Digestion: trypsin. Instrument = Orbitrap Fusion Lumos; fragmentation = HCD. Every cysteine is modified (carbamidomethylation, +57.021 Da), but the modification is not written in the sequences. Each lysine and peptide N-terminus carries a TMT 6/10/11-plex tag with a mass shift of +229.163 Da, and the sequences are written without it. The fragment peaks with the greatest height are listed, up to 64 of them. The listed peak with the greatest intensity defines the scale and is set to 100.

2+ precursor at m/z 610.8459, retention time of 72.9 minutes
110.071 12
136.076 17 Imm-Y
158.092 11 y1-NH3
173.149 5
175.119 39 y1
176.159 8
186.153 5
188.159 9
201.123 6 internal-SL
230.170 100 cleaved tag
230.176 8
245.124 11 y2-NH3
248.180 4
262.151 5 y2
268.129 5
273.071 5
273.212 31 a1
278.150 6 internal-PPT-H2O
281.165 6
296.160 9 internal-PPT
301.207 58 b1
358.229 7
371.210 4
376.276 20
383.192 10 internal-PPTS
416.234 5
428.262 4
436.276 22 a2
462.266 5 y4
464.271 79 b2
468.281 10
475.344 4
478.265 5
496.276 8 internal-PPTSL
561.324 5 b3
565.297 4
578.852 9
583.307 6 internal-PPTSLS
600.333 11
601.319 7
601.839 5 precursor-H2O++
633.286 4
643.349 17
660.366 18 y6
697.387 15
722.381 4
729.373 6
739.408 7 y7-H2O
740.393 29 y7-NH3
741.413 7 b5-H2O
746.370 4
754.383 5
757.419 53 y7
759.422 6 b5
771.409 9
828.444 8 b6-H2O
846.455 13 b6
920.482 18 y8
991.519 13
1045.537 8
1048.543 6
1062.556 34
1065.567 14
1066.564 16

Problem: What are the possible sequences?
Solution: AYPPTSLSR, 99%